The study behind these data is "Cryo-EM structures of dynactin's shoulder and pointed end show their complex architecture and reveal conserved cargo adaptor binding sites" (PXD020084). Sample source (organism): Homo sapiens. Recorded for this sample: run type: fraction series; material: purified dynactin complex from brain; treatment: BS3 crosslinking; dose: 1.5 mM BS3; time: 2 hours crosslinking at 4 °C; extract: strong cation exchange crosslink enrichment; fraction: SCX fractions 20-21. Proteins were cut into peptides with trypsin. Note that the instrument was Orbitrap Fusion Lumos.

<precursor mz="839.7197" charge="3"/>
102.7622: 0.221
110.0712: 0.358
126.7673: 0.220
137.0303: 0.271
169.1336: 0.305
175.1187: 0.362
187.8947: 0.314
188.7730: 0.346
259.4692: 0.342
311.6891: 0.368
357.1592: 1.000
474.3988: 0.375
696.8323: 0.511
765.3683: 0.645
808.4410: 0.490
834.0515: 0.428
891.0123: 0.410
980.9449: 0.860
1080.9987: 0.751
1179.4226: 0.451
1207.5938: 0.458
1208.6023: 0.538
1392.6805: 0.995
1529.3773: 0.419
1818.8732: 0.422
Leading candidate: C[Carbamidomethyl]PVTVC[Carbamidomethyl]GDVHGQFHDLMELFR (0.90)
Modifications: carbamidomethylation on C1 and carbamidomethylation on C6; Calculated monoisotopic mass: 2516.1399 Da; Matched intensity: 62%; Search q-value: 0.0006; Order not fixed by the main ion series: C1-V3, T4-V5, C6-V9, G11-Q12, F13-D15, L16-F20
Marked peaks: 110.0712 = immonium H; 175.1187 = y1; 357.1592 = b3; 696.8323 = y11 2+; 765.3683 = y12 2+; 808.4410 = y6; 834.0515 = precursor-NH3 3+; 980.9449 = y16 2+; 1080.9987 = y18 2+; 1207.5938 = y9; 1208.6023 = y9 M+1; 1392.6805 = y11